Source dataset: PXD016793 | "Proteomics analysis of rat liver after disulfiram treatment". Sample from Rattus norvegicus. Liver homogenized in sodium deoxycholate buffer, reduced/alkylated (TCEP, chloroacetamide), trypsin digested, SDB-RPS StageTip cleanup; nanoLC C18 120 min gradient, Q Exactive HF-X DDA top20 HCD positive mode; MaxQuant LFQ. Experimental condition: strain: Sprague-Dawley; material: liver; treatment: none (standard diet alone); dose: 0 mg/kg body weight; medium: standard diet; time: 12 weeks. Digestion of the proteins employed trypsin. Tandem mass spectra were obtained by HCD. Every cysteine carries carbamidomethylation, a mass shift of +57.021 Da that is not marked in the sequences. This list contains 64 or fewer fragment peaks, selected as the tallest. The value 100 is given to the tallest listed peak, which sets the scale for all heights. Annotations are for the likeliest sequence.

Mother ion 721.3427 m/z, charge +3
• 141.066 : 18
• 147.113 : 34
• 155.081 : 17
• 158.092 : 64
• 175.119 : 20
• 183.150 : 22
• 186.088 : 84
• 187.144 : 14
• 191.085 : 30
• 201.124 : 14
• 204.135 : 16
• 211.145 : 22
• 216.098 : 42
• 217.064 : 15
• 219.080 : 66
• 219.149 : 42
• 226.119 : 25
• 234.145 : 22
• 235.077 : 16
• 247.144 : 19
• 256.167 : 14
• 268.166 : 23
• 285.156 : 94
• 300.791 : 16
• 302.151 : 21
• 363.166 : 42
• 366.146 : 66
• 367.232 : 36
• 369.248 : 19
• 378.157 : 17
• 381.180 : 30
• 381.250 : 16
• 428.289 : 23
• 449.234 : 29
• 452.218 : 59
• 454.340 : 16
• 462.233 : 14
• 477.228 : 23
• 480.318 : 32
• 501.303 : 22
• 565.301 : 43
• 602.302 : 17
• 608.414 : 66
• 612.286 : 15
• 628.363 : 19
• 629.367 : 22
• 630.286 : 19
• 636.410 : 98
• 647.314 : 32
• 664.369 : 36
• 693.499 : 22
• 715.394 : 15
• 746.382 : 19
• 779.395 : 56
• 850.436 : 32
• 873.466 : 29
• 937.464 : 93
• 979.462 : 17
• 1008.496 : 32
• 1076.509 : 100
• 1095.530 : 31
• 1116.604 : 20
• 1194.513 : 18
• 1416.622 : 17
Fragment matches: y1 = 147.113; a2 = 158.092; b2 = 186.088; AM[Oxidation]-CO internal = 191.085; SQ internal = 216.098; SM[Oxidation]-H2O internal = 217.064; AM[Oxidation] internal = 219.080; FV-CO internal = 219.149; y2 = 234.145; SM[Oxidation] internal = 235.077; FV internal = 247.144; b3 = 285.156; y3-H2O = 363.166; y3 = 381.180; y4 = 452.218; VSQF internal = 462.233; y5-CH4SO = 501.303; y5 = 565.301; b6-NH3 = 630.286; b6 = 647.314; y6 = 664.369; y7-CH4SO = 715.394; b7 = 746.382; y7 = 779.395; y8 = 850.436; y9-CH4SO = 873.466; y9 = 937.464; y10 = 1008.496; y11 = 1095.530; y14 = 1416.622
Match: NAVSQFVSSM[Oxidation]SASADVLAM[Oxidation]SK [99%]
PTMs: oxidation on M10 and oxidation on M19 | Elemental formula: C89H148N24O34S2 | Mass error: +1.5 ppm | Backbone bonds with an ion: 15 of 20 | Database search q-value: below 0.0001 | Organism: Rattus norvegicus | Measured neutral mass: 2161.006 Da | Order taken from the database: N1-A2, S4-F6, S8-M10